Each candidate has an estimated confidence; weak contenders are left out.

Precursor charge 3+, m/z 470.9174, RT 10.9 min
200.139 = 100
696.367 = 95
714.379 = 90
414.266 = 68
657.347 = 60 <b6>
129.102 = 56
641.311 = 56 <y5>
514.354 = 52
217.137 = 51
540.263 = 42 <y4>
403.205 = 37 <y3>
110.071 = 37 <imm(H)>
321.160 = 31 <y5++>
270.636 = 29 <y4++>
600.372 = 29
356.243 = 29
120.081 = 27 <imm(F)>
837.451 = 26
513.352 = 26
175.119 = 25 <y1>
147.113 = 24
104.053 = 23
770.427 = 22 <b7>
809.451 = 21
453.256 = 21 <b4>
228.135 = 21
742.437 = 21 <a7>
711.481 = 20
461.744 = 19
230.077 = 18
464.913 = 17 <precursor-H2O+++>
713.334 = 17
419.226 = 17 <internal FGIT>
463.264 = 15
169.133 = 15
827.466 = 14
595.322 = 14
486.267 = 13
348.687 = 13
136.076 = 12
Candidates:
#1 RPQAFGITHNNR (99%)
Calculated monoisotopic mass: 1409.7276 Da
Intensity explained: 33%
Cleavages seen: 6 of 11
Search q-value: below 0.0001
Protein match: DUF4159 domain-containing protein (Celly_2593, F0RIR6)
Residues: 160-171
Measured neutral mass: 1409.730 Da
Stretches of unproven order: R1-A4, F5-G6

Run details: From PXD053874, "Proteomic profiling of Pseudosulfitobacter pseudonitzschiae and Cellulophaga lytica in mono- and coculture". The study's record names Cellulophaga lytica and Pseudosulfitobacter pseudonitzschiae. The protein sample was treated with trypsin for digestion. Acquisition details: instrument Orbitrap Exploris 480, fragmentation HCD.